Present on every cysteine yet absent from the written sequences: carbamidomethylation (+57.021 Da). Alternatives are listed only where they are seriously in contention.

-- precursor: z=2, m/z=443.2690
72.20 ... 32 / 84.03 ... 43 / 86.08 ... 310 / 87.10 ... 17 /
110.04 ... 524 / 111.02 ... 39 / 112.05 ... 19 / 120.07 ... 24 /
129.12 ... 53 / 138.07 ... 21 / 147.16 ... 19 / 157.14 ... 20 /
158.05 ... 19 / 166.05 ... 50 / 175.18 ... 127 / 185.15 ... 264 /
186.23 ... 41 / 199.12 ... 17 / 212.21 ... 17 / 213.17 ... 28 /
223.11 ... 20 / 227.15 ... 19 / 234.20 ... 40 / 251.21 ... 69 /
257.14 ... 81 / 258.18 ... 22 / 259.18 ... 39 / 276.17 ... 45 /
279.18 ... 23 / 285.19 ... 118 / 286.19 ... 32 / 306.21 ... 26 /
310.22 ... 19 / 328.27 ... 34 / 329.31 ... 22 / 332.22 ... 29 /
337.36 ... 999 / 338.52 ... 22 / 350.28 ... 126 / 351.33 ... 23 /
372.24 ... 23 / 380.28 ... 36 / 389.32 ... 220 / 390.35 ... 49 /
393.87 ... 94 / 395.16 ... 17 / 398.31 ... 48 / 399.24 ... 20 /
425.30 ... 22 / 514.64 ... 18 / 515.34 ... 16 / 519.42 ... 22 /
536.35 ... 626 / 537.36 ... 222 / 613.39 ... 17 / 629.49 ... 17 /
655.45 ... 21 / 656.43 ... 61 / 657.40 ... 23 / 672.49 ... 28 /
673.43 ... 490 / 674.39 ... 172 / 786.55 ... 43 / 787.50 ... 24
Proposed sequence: VIHFLTR - 99%
Modified residues: none
Precursor error: +0.3 ppm
Intensity explained: 79%
Species: Toxoplasma gondii
Order not shown by the fragments: none
Fragment assignments:
86.08 imm L/I
110.04 imm H
120.07 imm F
175.18 y1
185.15 a2
213.17 b2
259.18 y2-NH3
276.17 y2
332.22 b3-H2O
337.36 y5 2+
350.28 b3
351.33 b3 isotope
372.24 y3-NH3
389.32 y3
390.35 y3 isotope
393.87 y6 2+
519.42 y4-NH3
536.35 y4
537.36 y4 isotope
655.45 y5-H2O
656.43 y5-NH3
657.40 y5-NH3 isotope
673.43 y5
674.39 y5 isotope
786.55 y6
787.50 y6 isotope

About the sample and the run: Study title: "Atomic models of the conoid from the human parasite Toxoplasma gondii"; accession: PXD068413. The sample originates from Toxoplasma gondii. Isolated conoid preparation run on 12% Bis-Tris SDS-PAGE, lanes cut into three sections and pooled, in-gel trypsin digestion; 2 h gradient on C18 CSH nanocolumn, Orbitrap Eclipse OT-IT-HCD. Protease: trypsin. Instrument used: Orbitrap Eclipse. MS2 resolution: low (0.5 m/z tolerance).